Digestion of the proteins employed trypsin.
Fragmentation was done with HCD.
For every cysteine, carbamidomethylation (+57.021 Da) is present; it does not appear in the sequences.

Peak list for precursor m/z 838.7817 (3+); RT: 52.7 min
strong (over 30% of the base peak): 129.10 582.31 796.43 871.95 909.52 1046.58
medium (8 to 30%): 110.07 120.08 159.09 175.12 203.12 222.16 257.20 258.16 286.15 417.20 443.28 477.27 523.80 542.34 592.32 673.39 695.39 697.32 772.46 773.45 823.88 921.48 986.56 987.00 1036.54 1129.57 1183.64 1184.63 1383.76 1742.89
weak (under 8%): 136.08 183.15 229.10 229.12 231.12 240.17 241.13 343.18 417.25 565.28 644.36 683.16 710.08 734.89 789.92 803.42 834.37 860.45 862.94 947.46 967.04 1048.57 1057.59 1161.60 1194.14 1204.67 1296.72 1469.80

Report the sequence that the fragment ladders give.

Precursor m/z = 838.7817, charge = 3+, neutral mass = 2513.323 Da.

y ladder (C-terminus first), start = water + proton (19.018):
y1 175.12: +156.10 = R
y(n) 582.31: +407.19 = residues not identified by this step
y(n) 695.39: +113.08 = L/I
y(n) 796.43: +101.04 = T
y(n) 909.52: +113.09 = L/I
y(n) 1046.58: +137.06 = H
y(n) 1183.64: +137.06 = H
y(n) 1296.72: +113.08 = L/I
y(n) 1383.76: +87.04 = S
y(n) 1742.89: +359.13 = residues not identified by this step
Last y ion to whole peptide (MH+): 771.44 = residues not identified by this step

Start at 1.007 (a proton) and follow the b series from the N-terminus:
b2 257.20: +256.19 = perhaps K + K
b3 443.28: +186.08 = W
b4 542.34: +99.06 = V
b5 673.39: +131.05 = M
b6 772.46: +99.07 = V

These singly charged ions give only part of the sequence: [gap 256.19]WVMV[gap 359.13]SLHHLTL[gap 407.19]R. Any L could be I.

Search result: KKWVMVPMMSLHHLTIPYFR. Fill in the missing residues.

256.19 = KK (calculated 256.190)
359.13 = PMM (calculated 359.134)
407.19 = PYF (calculated 407.185)
The whole peptide comes to 2513.326 Da, against 2513.323 measured.

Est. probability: 0.99
Ions assigned:
175.12 y1 +R
582.31 y4 +PYF
695.39 y5 +I
796.43 y6 +T
909.52 y7 +L
1046.58 y8 +H
523.80 y8++
1183.64 y9 +H
592.32 y9++
1296.72 y10 +L
1383.76 y11 +S
1742.89 y14 +PMM
871.95 y14++
921.48 y15++ +V
987.00 y16++ +M
1036.54 y17++ +V
1129.57 y18++ +W
257.20 b2 +KK
129.10 b2++
443.28 b3 +W
542.34 b4 +V
673.39 b5 +M
772.46 b6 +V
734.89 b12++
803.42 b13++ +H
565.28 y4-NH3
862.94 y14-H2O++
1184.63 y19-H2O++
240.17 b2-NH3
1161.60 b19-H2O++
203.12 VM-CO internal
229.10 PM internal
231.12 VM internal
258.16 WV-CO internal
286.15 WV internal
417.20 WVM internal
697.32 PMMSLH internal
110.07 imm(H)
120.08 imm(F)
136.08 imm(Y)
159.09 imm(W)